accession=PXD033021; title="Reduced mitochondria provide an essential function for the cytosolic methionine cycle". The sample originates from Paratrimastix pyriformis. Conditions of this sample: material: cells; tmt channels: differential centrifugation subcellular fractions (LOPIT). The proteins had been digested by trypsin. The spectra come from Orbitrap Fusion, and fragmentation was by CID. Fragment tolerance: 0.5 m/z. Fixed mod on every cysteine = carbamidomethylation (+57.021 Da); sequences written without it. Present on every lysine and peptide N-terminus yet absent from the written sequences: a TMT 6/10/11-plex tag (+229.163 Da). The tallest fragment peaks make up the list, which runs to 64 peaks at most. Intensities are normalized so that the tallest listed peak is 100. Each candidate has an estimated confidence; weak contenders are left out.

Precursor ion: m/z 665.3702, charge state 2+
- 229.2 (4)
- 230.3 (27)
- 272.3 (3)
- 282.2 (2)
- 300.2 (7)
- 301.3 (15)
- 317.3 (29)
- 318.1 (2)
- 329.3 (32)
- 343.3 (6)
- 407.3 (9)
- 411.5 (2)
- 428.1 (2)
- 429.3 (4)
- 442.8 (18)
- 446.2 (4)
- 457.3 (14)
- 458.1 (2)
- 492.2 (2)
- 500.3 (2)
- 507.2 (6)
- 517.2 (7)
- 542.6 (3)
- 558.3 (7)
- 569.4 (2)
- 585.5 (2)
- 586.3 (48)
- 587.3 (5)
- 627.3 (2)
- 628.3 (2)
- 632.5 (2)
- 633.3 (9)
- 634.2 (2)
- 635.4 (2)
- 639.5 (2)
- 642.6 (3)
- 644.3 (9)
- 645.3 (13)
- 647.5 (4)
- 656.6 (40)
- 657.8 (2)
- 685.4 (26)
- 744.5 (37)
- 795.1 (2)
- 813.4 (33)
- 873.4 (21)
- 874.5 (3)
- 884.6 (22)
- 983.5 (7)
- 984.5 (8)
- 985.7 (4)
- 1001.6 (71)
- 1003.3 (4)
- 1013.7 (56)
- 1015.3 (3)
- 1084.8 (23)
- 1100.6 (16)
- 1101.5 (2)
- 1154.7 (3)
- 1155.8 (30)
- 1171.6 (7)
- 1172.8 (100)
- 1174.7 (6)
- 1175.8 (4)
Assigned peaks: [(229.2, "y2-NH3"), (300.2, "y3-NH3"), (301.3, "a1"), (317.3, "y3"), (329.3, "b1"), (446.2, "y4"), (457.3, "b2"), (458.1, "b2 13C"), (500.3, "y5-NH3"), (517.2, "y5"), (558.3, "a3"), (569.4, "b3-NH3"), (586.3, "b3"), (587.3, "b3 13C"), (627.3, "y6-H2O"), (628.3, "y6-NH3"), (645.3, "y6"), (656.6, "p-H2O(2+)"), (685.4, "b4"), (744.5, "y7"), (813.4, "b5"), (873.4, "y8"), (874.5, "y8 13C"), (884.6, "b6"), (983.5, "y9-H2O"), (984.5, "y9-NH3"), (1001.6, "y9"), (1013.7, "b7"), (1084.8, "b8"), (1155.8, "b9")]
Top candidate: VQEVQAEAAR
Confidence in the match: almost certain
Elemental formula: C53[13C]4H97N16[15N]O19 | Bonds covered: 9 of 9 | Species: Paratrimastix pyriformis